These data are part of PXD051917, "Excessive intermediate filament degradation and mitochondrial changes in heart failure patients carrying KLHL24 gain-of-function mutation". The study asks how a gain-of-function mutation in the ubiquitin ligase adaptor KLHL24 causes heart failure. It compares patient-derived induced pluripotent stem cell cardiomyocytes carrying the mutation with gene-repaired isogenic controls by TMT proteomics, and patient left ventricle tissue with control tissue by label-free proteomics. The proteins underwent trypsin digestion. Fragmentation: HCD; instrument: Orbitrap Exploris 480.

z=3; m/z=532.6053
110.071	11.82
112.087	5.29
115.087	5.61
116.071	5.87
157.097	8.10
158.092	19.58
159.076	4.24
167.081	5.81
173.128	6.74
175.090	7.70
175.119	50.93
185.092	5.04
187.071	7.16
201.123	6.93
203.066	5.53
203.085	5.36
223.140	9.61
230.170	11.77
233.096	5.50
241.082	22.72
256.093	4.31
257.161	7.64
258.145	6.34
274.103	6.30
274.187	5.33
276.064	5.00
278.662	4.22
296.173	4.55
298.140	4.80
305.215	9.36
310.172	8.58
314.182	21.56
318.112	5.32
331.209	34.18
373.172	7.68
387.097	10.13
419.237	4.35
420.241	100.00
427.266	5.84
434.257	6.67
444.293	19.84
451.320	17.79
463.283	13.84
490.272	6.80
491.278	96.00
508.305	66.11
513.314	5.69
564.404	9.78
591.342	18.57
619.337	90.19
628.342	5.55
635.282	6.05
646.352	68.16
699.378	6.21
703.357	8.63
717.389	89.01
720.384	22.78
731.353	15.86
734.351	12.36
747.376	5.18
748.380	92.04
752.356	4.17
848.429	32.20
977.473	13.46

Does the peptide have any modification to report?
Yes, specifically a TMTpro tag on the N-terminus.

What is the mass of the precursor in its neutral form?
Neutral mass = 3 × (m/z − 1.00728) = 1594.794 Da.

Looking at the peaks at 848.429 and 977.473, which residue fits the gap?
The spacing comes out at 129.044. That corresponds to glutamate (E), residue mass 129.043.

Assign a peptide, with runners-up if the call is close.
1. [TMTpro]-DAQEMADSLGVR	confident

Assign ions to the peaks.
420.241 b_1
491.278 b_2
748.380 b_4
619.337 b_3
717.389 y_7
646.352 y_6
175.119 y_1
331.209 y_3
848.429 y_8
720.384 a_4
314.182 y_3-NH3
444.293 y_4
158.092 y_1-NH3
591.342 a_3
731.353 b_4-NH3
463.283 a_2
977.473 y_9
305.215 intact tag
157.097 GV internal
175.090 MA-CO internal
373.172 DSLG internal
257.161 y_2-NH3
187.071 AD internal
201.123 SL internal
173.128 SL-CO internal
258.145 SLG internal
274.103 ADS internal
699.378 y_7-H2O
427.266 y_4-NH3
513.314 y_5-H2O
628.342 y_6-H2O
203.066 DS internal
203.085 MA internal
274.187 y_2
318.112 MAD internal
112.087 imm(R-NH3)
256.093 ADS-H2O internal
159.076 AD-CO internal

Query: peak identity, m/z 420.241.
m/z 420.241 corresponds to b_1, i.e. the first residue (D), charge 1+.

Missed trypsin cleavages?
Missed cleavages: none.